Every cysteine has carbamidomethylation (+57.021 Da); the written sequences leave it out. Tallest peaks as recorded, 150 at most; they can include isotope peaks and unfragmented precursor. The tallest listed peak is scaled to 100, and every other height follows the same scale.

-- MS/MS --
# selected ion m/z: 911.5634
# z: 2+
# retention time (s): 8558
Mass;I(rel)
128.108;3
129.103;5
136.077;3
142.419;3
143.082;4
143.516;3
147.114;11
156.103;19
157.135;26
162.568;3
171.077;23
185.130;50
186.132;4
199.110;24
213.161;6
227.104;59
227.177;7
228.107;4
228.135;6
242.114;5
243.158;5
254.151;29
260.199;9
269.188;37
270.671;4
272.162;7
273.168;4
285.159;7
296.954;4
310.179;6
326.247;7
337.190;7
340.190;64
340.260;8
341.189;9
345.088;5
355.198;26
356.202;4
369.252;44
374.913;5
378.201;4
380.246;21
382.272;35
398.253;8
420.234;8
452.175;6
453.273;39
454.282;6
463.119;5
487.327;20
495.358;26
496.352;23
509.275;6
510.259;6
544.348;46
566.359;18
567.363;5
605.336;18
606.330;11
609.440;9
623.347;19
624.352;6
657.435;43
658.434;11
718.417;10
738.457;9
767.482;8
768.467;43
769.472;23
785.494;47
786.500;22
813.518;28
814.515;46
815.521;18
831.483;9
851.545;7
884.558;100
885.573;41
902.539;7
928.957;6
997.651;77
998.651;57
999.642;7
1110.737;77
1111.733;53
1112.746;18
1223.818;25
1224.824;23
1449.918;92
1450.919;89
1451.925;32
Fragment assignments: 147.11 is y1; 260.20 is y2; 487.33 is y4; 544.35 is y5; 657.44 is y6; 785.49 is y7; 884.56 is y8; 997.65 is y9; 1110.74 is y10; 1223.82 is y11; 1449.92 is y13; 185.13 is b2; 272.16 is b3; 129.10 is y1-H2O; 768.47 is y7-NH3; 254.15 is b3-H2O; 355.20 is b4-H2O; 157.14 is a2; 199.11 is internal-TP; 213.16 is internal-LV; 227.10 is internal-PE; 227.18 is internal-IL; 228.14 is internal-VQ; 285.16 is internal-LGN; 326.25 is internal-LLV; 340.19 is internal-PEI; 340.26 is internal-ILL; 453.27 is internal-PEIL; 566.36 is internal-PEILL; 186.13 is b2 isotope; 228.11 is internal-PE isotope; 356.20 is b4-H2O isotope; 567.36 is internal-PEILL isotope; 658.43 is y6 isotope; 769.47 is y7-NH3 isotope; 786.50 is y7 isotope; 998.65 is y9 isotope; 1111.73 is y10 isotope; 1112.75 is y10 2nd isotope; 1224.82 is y11 isotope; 1450.92 is y13 isotope; 1451.93 is y13 2nd isotope
Possible peptides:
1. IASTPEILLVQLGNLLK, probability 0.99
Modifications: none
Molecular formula: C84H148N20O24
Theoretical neutral mass: 1821.0975 Da
Precursor mass error: +8.1 ppm
Share of listed intensity explained: 68%
Cleavages seen: 13 of 16
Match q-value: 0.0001
Protein match: Putative trypsin-like serine protease (A0A4D5RKP9)
Residues: 407-423
Organism: Ixodes scapularis

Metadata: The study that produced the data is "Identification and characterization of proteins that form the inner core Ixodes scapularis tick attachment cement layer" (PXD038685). Organisms in this study: Ixodes scapularis and Oryctolagus cuniculus. The study identifies proteins forming the inner core layer of Ixodes scapularis attachment cement, aiming to find targets whose disruption would prevent tick feeding. Cement was isolated by laser-capture microdissection from cryosections of rabbit skin biopsies at sites where adult female ticks had been attached for 6 h or 24 h, and proteins were identified by LC-MS/MS, with unfed tick mouthparts used for comparison. Conditions of this sample: extract: urea protein extract, trypsin digest. Digested with trypsin. These spectra were measured on Q Exactive HF.